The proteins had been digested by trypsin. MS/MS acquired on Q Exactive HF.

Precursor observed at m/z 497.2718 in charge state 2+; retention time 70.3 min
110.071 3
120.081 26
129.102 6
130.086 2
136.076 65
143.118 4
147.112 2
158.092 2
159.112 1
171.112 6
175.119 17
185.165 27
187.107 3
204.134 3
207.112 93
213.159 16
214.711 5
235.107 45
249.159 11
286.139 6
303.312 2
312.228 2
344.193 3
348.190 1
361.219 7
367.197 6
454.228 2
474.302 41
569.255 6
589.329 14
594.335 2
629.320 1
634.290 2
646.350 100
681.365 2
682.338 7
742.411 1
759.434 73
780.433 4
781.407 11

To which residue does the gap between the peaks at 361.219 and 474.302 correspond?
The gap comes to 113.083. The residue that fits is leucine or isoleucine (L/I), residue mass 113.084.

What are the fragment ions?
136.076	immonium Y
143.118	internal IG-CO
158.092	y1-NH3+
159.112	internal SV-CO
171.112	internal IG
175.119	y1+
187.107	internal SV
207.112	a2+
235.107	b2+
286.139	internal IGD
344.193	y3-NH3+
348.190	b3+
361.219	y3+
474.302	y4+
589.329	y5+
629.320	y6-NH3+
646.350	y6+
742.411	y7-NH3+
759.434	y7+

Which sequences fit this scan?
AYIGDLSVR, probability 99%
Another precursor seems to contribute: VLVLSDYGK, charge 2, m/z 497.28; its peaks: y1+ 147.112, y2+ 204.134, b2+ 213.159, b3+ 312.228, y3+ 367.197, y5+ 569.255, y6+ 682.338, y7+ 781.407